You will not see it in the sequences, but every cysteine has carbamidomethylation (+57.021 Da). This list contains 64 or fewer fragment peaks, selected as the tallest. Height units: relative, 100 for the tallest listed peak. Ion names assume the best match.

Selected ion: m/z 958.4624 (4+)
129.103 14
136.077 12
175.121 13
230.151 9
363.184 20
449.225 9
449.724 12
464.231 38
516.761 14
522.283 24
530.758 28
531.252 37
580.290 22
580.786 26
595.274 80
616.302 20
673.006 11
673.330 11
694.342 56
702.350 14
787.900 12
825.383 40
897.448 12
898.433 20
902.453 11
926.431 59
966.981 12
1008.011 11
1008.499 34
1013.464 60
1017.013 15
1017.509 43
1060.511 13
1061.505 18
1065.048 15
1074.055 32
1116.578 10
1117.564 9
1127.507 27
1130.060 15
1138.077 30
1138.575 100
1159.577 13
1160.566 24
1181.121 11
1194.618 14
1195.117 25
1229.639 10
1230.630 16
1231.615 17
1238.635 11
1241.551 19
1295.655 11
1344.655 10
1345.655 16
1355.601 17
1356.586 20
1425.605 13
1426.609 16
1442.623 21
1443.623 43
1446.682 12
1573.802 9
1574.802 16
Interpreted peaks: y_1 +R (175.12), y_3 +GM (363.18), y_4 +T (464.23), y_5 +M (595.27), y_6 +V (694.34), y_7 +M (825.38), y_8 +T (926.43), y_9 +S (1013.46), y_10 +N (1127.51), y_11 +N (1241.55), y_12 +N (1355.60), y_13 +S (1442.62), b_4 (522.28), b_8 (898.43), b_8^2+ (449.72), b_9 +Y (1061.51), b_9^2+ (531.25), b_10 +V (1160.57), b_10^2+ (580.79), b_11 +A (1231.62), b_11^2+ (616.30), b_12 +N (1345.66), b_12^2+ (673.33), b_12^3+ (449.23), b_13 +T (1446.68), b_14 +K (1574.80), b_14^2+ (787.90), b_18^2+ (966.98), b_19^2+ +T (1017.51), b_20^2+ +I (1074.06), b_21^2+ +E (1138.58), b_22^2+ +I (1195.12), b_23^2+ +S (1238.64), b_24^2+ +N (1295.66), y_13-17 (1425.61), b_19-18^2+ (1008.50), b_20-18^2+ (1065.05), b_21-17^2+ (1130.06), b_23-18^2+ (1229.64), TK internal (230.15), Imm-Y (136.08), y_13-17 M+1 (1426.61)
Call: HRLN[+0.9840]STGMYVANTKPGGFTIEISNNNSTMVMTGMR (0.75); else HRLNSTGMYVAN[+0.9840]TKPGGFTIEISNNNSTMVMTGMR (0.05)
Measured neutral mass: 3829.820 Da

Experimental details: For digestion, trypsin was used. MS/MS on Orbitrap Exploris 480, fragmentation by HCD.